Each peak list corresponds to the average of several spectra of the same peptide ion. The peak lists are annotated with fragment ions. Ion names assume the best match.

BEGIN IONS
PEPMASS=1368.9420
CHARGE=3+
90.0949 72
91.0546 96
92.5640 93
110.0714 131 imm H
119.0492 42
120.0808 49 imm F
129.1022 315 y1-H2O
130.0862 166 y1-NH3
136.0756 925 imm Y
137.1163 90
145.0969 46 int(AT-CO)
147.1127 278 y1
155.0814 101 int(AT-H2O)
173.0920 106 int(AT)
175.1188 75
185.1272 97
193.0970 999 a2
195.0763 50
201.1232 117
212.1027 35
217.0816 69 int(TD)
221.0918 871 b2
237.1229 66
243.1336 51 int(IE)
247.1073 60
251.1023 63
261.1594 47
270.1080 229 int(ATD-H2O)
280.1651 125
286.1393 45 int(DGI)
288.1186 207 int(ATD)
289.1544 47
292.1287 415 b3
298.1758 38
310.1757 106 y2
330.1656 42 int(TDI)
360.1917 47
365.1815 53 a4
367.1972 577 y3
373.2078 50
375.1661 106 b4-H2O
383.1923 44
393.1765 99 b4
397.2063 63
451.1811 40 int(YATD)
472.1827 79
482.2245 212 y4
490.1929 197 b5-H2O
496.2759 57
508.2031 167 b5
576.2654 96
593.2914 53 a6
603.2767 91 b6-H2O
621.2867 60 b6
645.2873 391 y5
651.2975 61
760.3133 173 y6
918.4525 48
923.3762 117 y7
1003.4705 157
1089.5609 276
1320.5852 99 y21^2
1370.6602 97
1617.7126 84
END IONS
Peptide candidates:
1. GYATDIEMIGIEDGIVEFHRN(+0.98)NETTSC(+57.02)KYDYDGYK [possible, 45%]
2. GYATDIEMIGIEDGIVEFHRNN(+0.98)ETTSC(+57.02)KYDYDGYK [possible, 40%]
The site of the modification is ambiguous.
Protein match: Metal-binding protein ZinT (zinT, P76344)
Position in protein: 100-134
Protein's organism: Escherichia coli

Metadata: Sample source (organism): Escherichia coli. Fragmentation was done with HCD.